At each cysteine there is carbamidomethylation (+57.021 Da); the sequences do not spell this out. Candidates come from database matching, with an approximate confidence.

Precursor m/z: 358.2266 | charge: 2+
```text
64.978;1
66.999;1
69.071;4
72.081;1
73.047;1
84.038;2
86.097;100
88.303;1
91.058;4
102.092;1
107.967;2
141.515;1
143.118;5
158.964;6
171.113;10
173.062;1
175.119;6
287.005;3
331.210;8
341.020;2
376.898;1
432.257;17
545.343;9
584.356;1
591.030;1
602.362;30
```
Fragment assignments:
y1 +R: 175.119
y3 +GV: 331.210
y4 +T: 432.257
y5 +L: 545.343
y6 +G: 602.362
b2 +IG: 171.113
y6-H2O: 584.356
a2: 143.118
imm. V: 72.081
imm. L/I: 86.097
Ranking:
  IGLTGVR (almost certain)
Elemental formula: C31H58N10O9
Calculated mass: 714.4388 Da
Error: -0.2 ppm
Intensity explained: 85%
Bond coverage: 5 of 6
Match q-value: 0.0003
Precursor neutral mass: 714.439 Da
Order not shown by the fragments: G5-V6

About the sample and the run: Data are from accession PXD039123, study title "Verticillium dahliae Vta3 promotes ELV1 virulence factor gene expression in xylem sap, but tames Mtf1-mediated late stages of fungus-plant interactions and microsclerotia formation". Sample: Verticillium dahliae JR2. Mycelium grown 5 days in potato dextrose medium; protein extraction, GFP-Trap agarose pull-down, chloroform-methanol extraction, trypsin digest with RapiGest, StageTip cleanup; nanoLC-MS/MS on Q Exactive HF (HCD), MaxQuant/Perseus label-free analysis. The sample: strain: JR2; material: mycelium; medium: potato dextrose medium; time: 5 days growth; extract: GFP-Trap pull-down eluate. Digested with trypsin. Instrument for these spectra: Q Exactive HF. Note that fragments of known charge are reported as if singly charged.